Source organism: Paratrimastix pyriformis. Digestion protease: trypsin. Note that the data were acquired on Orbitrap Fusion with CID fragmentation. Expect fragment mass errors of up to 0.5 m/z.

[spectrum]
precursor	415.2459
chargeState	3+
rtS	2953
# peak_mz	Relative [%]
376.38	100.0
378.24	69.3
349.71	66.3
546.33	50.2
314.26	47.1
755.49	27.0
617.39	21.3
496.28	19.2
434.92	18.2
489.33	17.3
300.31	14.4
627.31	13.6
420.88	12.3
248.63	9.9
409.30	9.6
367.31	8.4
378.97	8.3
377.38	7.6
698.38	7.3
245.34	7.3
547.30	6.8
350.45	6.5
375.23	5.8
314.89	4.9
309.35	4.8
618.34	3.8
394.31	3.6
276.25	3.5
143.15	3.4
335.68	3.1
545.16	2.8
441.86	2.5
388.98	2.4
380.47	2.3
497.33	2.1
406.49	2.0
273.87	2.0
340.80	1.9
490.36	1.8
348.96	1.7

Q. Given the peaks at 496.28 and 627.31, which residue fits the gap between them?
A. Here the gap is 131.03, a match for methionine (M) with its residue mass of 131.04.

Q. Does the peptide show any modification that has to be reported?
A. Yes, specifically a TMT 6/10/11-plex tag on the N-terminus and a TMT 6/10/11-plex tag on K7.

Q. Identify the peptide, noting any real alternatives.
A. [TMT6plex]-HEMAGIK[TMT6plex] (confidence 0.99)

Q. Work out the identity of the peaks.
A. 376.38 y1, 378.24 b5++, 349.71 b4++, 546.33 y3, 314.26 b3++, 755.49 b5, 617.39 y4, 496.28 b2, 434.92 b6++, 489.33 y2, 627.31 b3, 248.63 b2++, 409.30 parent-H2O+++, 367.31 b1, 377.38 y1 M+1, 698.38 b4, 245.34 y2++, 547.30 y3 M+1, 375.23 y5++, 309.35 y4++, 618.34 y4 M+1, 497.33 b2 M+1, 273.87 y3++, 490.36 y2 M+1

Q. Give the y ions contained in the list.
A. y1, y2, y3, y4 and y5.

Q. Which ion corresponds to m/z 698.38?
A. Peak m/z 698.38 -> b4: the first 4 residues (HEMA), charge 1+.